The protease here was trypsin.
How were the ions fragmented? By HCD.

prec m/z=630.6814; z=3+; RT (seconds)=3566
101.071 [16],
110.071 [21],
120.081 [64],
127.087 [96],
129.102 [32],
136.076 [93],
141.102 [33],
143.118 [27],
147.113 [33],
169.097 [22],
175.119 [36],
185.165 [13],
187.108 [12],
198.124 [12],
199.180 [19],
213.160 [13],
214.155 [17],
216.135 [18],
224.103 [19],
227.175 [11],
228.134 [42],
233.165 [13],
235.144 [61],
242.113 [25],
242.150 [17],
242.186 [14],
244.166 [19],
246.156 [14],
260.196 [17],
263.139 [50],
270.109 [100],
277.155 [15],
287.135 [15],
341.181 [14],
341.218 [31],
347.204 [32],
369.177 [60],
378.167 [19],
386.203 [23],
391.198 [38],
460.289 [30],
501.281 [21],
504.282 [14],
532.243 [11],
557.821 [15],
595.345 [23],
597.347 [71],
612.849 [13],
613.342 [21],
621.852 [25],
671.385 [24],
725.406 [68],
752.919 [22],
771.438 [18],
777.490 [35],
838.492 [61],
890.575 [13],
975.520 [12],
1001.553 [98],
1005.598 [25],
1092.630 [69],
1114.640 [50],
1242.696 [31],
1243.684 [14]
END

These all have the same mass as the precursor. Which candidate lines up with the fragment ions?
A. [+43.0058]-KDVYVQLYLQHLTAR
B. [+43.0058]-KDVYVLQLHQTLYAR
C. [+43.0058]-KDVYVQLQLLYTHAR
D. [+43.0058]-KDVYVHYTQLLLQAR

The answer is A. b and y ions matched: 17 for A, 10 for B, 13 for C and 8 for D.

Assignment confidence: 0.99
Identified fragments: 270.109 b_2-NH3, 1001.553 y_8, 136.076 Imm-Y, 597.347 y_5, 725.406 y_6, 838.492 y_7, 235.144 internal VY-CO, 369.177 b_3-NH3, 1114.640 y_9, 263.139 internal VY, 228.134 internal VQ, 391.198 internal YVQ, 175.119 y_1, 347.204 y_3, 1242.696 y_10, 341.218 internal VQL, 460.289 y_4, 621.852 y_10^2, 671.385 y_11^2, 386.203 b_3, 752.919 y_12^2, 501.281 y_8^2, 613.342 y_10-NH3^2, 110.071 Imm-H, 378.167 internal DVY, 242.150 internal QL, 214.155 internal QL-CO, 101.071 Imm-Q, 277.155 internal LY, 287.135 b_2, 557.821 y_9^2, 246.156 y_2, 504.282 internal YVQL, 612.849 y_10-H2O^2, 532.243 b_4-NH3